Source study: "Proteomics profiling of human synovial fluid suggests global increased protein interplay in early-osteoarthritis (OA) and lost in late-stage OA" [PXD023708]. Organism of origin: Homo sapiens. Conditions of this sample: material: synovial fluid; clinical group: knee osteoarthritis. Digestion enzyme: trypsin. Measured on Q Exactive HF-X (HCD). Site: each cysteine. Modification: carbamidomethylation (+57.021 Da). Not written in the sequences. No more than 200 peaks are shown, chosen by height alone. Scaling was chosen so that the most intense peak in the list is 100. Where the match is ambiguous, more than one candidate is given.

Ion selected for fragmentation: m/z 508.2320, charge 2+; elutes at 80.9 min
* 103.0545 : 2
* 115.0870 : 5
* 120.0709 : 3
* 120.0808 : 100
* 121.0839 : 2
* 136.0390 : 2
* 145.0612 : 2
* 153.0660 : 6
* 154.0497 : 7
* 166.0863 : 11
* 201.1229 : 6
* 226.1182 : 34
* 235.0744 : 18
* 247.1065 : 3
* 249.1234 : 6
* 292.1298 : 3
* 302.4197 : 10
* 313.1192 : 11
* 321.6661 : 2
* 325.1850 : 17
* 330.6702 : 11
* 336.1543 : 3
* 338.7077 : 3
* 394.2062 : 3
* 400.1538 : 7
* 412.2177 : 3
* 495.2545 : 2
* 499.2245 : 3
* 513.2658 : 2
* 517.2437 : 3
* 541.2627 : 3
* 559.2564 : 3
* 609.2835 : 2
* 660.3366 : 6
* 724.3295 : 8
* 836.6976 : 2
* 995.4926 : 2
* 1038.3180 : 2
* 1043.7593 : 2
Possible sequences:
- SGFPQVSM(+15.99)F	99%
PTMs: oxidation on M8; Monoisotopic mass: 1014.4481 Da; Precursor mass error: +1.4 ppm; Share of listed intensity explained: 74%; Cleavages seen: 6 of 8; Protein match: Histidine-rich glycoprotein (HRG, P04196); Precursor neutral mass: 1014.449 Da; Specificity: one end was not made by the enzyme; Order taken from the database: S1-G2, P4-Q5
What each peak is:
* 120.08 = immonium F
* 121.08 = immonium F 13C
* 145.06 = b2
* 166.09 = y1
* 226.12 = internal PQ
* 235.07 = internal SM(+15.99)
* 249.12 = y2-CH4SO
* 292.13 = b3
* 313.12 = y2
* 325.19 = internal PQV
* 336.15 = y3-CH4SO
* 400.15 = y3
* 412.22 = internal PQVS
* 499.22 = y4
* 517.24 = b5
* 559.26 = internal PQVSM(+15.99)
* 660.34 = y6-CH4SO
* 724.33 = y6